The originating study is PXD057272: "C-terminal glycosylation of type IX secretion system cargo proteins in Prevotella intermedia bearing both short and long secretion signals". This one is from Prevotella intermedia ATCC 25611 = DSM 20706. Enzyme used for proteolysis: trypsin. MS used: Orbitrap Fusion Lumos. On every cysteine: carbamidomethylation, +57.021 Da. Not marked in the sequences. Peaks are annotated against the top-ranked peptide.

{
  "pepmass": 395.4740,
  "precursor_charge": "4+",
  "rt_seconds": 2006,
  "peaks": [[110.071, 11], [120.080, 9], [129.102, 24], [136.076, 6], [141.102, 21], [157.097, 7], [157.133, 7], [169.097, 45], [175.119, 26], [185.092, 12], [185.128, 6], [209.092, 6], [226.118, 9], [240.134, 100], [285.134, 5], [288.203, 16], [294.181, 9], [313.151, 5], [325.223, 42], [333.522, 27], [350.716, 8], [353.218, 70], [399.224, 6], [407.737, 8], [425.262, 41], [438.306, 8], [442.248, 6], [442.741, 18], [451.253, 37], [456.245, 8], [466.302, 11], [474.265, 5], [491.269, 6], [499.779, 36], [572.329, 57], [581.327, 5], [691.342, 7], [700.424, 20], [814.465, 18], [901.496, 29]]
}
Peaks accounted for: {"y1": 175.119, "y2": 288.203, "y3": 425.262, "y4": 572.329, "y5": 700.424, "y5++": 350.716, "y6": 814.465, "y6++": 407.737, "y7": 901.496, "y7++": 451.253, "y8++": 499.779, "y8+++": 333.522, "b2": 169.097, "b3": 240.134, "b4": 353.218, "b5": 466.302, "b6": 581.327, "y6-NH3++": 399.224, "y7-H2O++": 442.248, "y7-NH3++": 442.741, "y8-NH3++": 491.269, "a2": 141.102, "a4": 325.223, "a5": 438.306, "int(PS-CO)": 157.097, "int(AL-CO)": 157.133, "int(PS)": 185.092, "int(AL)": 185.128, "int(FH)": 285.134, "imm H": 110.071, "imm F": 120.080}
Candidates, best first: {"PAALLDPSNKFHLR": "99%"}
PTMs: none
Monoisotopic mass: 1577.8678 Da
Intensity explained: 90%
Bonds covered: 12 of 13
Specificity: one end was not made by the enzyme
Residues the ladder does not order: P1-A2